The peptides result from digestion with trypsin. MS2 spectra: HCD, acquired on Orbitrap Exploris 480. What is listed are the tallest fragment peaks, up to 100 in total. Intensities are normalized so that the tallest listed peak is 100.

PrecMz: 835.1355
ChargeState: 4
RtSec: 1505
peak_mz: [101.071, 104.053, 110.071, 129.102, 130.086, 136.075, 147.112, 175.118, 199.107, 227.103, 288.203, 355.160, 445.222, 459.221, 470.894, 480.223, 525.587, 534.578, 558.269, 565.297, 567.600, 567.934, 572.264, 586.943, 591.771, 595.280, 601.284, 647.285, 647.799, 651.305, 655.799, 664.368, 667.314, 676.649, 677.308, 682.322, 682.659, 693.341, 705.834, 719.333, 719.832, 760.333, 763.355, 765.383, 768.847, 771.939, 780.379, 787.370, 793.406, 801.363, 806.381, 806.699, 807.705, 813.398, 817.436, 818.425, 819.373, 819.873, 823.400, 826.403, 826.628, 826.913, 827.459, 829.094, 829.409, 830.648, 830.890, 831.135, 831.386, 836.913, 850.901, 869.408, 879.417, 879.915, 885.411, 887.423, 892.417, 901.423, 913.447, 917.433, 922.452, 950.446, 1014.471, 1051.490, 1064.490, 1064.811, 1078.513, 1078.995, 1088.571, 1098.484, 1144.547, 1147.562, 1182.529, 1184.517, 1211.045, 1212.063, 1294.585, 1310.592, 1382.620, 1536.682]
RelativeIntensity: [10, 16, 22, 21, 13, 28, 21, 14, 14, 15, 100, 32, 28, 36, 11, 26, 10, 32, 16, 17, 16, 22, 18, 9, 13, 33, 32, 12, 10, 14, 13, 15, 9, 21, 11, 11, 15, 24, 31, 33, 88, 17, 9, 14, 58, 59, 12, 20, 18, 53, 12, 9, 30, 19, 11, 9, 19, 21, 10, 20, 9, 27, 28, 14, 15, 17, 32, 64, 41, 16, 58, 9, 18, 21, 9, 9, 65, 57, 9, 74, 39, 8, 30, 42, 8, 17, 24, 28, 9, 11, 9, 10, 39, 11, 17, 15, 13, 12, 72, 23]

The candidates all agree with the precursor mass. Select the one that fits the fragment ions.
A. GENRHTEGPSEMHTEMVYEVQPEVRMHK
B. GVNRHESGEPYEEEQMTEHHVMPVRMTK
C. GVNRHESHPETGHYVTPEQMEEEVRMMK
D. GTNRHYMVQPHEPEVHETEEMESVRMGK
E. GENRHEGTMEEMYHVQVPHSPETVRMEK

Pick C, GVNRHESHPETGHYVTPEQMEEEVRMMK. Matched b and y ions per candidate: 4 for A, 4 for B, 35 for C, 4 for D and 2 for E.

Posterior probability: 0.99
Identified fragments:
- 101.071: immonium Q
- 104.053: immonium M
- 110.071: immonium H
- 129.102: a(2)
- 130.086: y(1)-NH3
- 136.075: immonium Y
- 147.112: y(1)
- 199.107: int. TP
- 227.103: int. PE
- 355.160: int. PEQ
- 459.221: b(8)++
- 480.223: b(13)+++
- 534.578: b(14)+++
- 565.297: y(4)
- 567.600: b(15)+++
- 567.934: b(15)+++ 13C
- 572.264: b(10)++
- 591.771: y(9)++
- 601.284: b(16)+++
- 647.285: y(10)-NH3++
- 651.305: b(12)++
- 655.799: y(10)++
- 664.368: y(5)
- 676.649: b(18)+++
- 693.341: b(6)
- 719.333: b(19)+++
- 719.832: b(13)++
- 760.333: y(12)-NH3++
- 763.355: b(7)-NH3
- 768.847: y(12)++
- 780.379: b(7)
- 793.406: y(6)
- 801.363: b(14)++
- 807.705: y(20)+++
- 819.373: y(13)++
- 819.873: y(13)++ 13C
- 830.890: precursor-NH3++++
- 831.135: precursor-NH3++++ 13C
- 831.386: precursor-NH3++++ 13C2
- 850.901: b(15)++
- 892.417: b(16)-H2O++
- 901.423: b(16)++
- 917.433: b(8)
- 922.452: y(7)
- 950.446: y(15)++
- 1014.471: b(9)
- 1051.490: y(8)
- 1064.490: b(27)+++
- 1078.513: b(19)++
- 1182.529: y(9)
- 1211.045: y(20)++
- 1310.592: y(10)
- 1536.682: y(12)